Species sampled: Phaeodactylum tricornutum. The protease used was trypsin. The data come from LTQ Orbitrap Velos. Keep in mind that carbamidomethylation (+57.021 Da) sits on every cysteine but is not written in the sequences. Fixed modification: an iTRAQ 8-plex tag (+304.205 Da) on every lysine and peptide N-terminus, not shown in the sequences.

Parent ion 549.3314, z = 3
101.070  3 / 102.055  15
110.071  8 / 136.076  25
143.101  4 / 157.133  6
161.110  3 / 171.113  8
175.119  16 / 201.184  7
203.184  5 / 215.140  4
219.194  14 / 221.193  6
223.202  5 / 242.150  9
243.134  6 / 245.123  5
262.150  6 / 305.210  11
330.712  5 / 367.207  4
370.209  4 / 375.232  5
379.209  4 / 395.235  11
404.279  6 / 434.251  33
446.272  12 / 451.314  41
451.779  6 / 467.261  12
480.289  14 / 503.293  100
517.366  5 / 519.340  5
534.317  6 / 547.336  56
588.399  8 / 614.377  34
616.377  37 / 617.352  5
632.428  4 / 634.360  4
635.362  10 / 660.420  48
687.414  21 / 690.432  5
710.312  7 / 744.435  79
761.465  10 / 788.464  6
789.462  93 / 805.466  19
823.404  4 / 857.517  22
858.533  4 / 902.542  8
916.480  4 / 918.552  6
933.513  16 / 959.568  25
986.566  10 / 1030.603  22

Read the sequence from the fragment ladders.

For precursor m/z 549.3314 and charge 3+: neutral mass 1644.972 Da.

y series (read from the C-terminus; start 19.018, water plus a proton):
y1 175.119: +156.101 = R
y2 262.150: +87.031 = S
y3 375.232: +113.082 = L/I
y4 446.272: +71.040 = A
y5 503.293: +57.021 = G
y6 616.377: +113.084 = L/I
y7 687.414: +71.037 = A
y8 744.435: +57.021 = G
y9 857.517: +113.082 = L/I
y10 986.566: +129.049 = E
Last y -> MH+ (whole peptide): 659.41 = an unresolved gap

b ions read from the N-terminal end; the starting point is a proton (1.007):
b1 434.251: +433.244 = E with the terminal +304.21
b2 547.336: +113.085 = L/I
b3 660.420: +113.084 = L/I
b4 789.462: +129.042 = E
b5 902.542: +113.080 = L/I
b6 959.568: +57.026 = G
b7 1030.603: +71.035 = A

ELLELGAIGALSR matches; calculated mass 1644.972 Da. The ladders do not distinguish L from I.

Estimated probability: 99%
What each peak is: imm(E) at 102.06 | int. LG at 171.11 | y1 at 175.12 | int. LE-CO at 215.14 | int. LGA at 242.15 | int. LE at 243.13 | y2-NH3 at 245.12 | y2 at 262.15 | tag ion at 305.21 | y3 at 375.23 | b1 at 434.25 | y4 at 446.27 | y5 at 503.29 | a2 at 519.34 | b2 at 547.34 | y6 at 616.38 | a3 at 632.43 | b3 at 660.42 | y7 at 687.41 | y8 at 744.44 | a4 at 761.47 | b4 at 789.46 | y9 at 857.52 | b5 at 902.54 | b6 at 959.57 | y10 at 986.57 | b7 at 1030.60